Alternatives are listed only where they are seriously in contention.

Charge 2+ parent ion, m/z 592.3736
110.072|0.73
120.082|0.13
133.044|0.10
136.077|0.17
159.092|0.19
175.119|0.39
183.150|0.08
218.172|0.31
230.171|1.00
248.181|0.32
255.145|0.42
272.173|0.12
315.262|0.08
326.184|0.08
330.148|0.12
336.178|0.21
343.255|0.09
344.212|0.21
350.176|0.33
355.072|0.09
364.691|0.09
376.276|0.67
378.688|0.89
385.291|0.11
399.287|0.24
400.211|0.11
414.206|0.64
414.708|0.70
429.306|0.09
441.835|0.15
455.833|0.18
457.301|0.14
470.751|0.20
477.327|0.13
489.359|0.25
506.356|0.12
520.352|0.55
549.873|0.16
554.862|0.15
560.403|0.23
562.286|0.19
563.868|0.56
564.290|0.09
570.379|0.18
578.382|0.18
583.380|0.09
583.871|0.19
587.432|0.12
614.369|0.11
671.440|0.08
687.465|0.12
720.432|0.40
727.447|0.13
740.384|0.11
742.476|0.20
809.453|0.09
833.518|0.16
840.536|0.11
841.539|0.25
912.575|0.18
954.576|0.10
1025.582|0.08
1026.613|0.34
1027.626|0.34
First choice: [TMT6plex]-NLITAVAPR, 99%
Monoisotopic mass: 1182.7287 Da
Precursor mass error: +3.3 ppm
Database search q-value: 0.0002
Protein: Insulin-like growth factor-binding protein complex acid labile subunit (Igfals, F1LRE2)
Protein positions: 252-260
Organism: Rattus norvegicus
Precursor neutral mass: 1182.733 Da
Identified fragments: 175.119 y1, 230.171 intact tag, 255.145 y2-17, 272.173 y2, 326.184 y3-17, 344.212 b1, 429.306 a2, 457.301 b2, 570.379 b3, 583.380 prec-18(2+), 583.871 prec-17(2+), 614.369 y6, 671.440 b4, 727.447 y7, 742.476 b5, 840.536 y8, 841.539 b6, 912.575 b7

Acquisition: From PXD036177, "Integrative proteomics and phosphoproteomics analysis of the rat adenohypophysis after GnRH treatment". The sample comes from Rattus norvegicus. Sample details: material: adenohypophysis; multiplexed conditions: negative control and GnRH (gonadorelin) treated. Proteolytic enzyme: trypsin. The mass spectrometer used was Q Exactive HF, with HCD as the fragmentation method.